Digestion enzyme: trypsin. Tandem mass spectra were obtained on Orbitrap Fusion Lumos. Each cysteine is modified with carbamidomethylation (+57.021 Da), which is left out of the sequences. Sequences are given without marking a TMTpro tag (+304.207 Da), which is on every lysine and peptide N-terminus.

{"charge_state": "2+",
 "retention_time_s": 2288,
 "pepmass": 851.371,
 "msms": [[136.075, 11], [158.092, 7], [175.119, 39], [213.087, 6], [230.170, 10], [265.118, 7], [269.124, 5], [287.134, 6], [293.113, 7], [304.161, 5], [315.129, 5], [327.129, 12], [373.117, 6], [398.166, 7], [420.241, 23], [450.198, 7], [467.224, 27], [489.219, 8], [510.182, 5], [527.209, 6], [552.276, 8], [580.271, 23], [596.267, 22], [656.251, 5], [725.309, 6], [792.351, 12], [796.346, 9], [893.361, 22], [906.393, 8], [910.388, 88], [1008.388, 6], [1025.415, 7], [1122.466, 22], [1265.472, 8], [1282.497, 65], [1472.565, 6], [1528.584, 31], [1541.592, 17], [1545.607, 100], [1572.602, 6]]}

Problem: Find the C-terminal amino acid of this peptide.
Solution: Arginine (R).

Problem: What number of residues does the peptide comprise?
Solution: A total of 11 residues.

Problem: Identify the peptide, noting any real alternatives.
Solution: DCPDNAEEYER [secure, 99%]

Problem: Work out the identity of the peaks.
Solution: 910.388 y7, 1282.497 y10, 175.119 y1, 467.224 y3, 420.241 b1, 580.271 b2, 596.267 y4, 893.361 y7-NH3, 1122.466 y9, 792.351 b4, 327.129 int(PDN), 136.075 Y immonium, 796.346 y6, 1265.472 y10-NH3, 552.276 a2, 906.393 b5, 398.166 int(PDNA), 293.113 int(EY), 265.118 int(EY-CO), 450.198 y3-NH3, 158.092 y1-NH3, 1025.415 y8, 527.209 int(PDNAE), 213.087 int(PD), 725.309 y5, 373.117 int(CPD), 1008.388 y8-NH3, 287.134 y2-NH3, 304.161 y2, 315.129 int(NAE), 656.251 int(PDNAEE)

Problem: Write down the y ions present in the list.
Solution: y1, y2, y3, y4, y5, y6, y7, y8, y9 and y10.